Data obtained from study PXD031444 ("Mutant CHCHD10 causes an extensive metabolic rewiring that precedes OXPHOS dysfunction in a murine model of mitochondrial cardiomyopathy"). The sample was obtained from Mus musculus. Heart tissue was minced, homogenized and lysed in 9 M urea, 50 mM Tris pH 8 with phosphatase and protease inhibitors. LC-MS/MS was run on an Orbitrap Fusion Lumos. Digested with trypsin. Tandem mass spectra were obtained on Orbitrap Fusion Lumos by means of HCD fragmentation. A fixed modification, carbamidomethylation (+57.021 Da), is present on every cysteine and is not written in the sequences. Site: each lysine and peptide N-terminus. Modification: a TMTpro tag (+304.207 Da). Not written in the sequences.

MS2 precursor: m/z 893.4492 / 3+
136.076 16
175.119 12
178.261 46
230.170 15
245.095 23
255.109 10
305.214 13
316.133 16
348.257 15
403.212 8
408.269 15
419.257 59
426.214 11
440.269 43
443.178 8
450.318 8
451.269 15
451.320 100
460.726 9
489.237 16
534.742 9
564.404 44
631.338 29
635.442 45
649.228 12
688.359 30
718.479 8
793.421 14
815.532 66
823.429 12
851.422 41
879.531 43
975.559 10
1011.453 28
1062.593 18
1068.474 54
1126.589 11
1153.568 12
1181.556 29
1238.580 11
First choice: NPDGYCGLGGTGVSCPM[Oxidation]AIK
Estimated probability: 0.99
Matched intensity: 79%
Bond coverage: 13 of 19
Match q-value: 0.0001
Source protein: Mitochondrial peptide methionine sulfoxide reductase (Msra, Q9D6Y7)
Location: 213-232
Protein's organism: Mus musculus
Order taken from the database: P2-D3, G10-V13, S14-C15, P16-M17
Identified fragments:
136.076 16 imm. Y
175.119 12 unassigned
178.261 46 unassigned
230.170 15 unassigned
245.095 23 int PM[Oxidation]
255.109 10 unassigned
305.214 13 whole tag
316.133 16 int PM[Oxidation]A
348.257 15 unassigned
403.212 8 unassigned
408.269 15 y5-CH4SO++
419.257 59 b1
426.214 11 unassigned
440.269 43 y5++
443.178 8 unassigned
450.318 8 unassigned
451.269 15 unassigned
451.320 100 y1
460.726 9 unassigned
489.237 16 unassigned
534.742 9 unassigned
564.404 44 y2
631.338 29 b3
635.442 45 y3
649.228 12 unassigned
688.359 30 b4
718.479 8 y4-CH4SO
793.421 14 unassigned
815.532 66 y5-CH4SO
823.429 12 a5
851.422 41 b5
879.531 43 y5
975.559 10 y6-CH4SO
1011.453 28 b6
1062.593 18 y7-CH4SO
1068.474 54 b7
1126.589 11 y7
1153.568 12 a8
1181.556 29 b8
1238.580 11 b9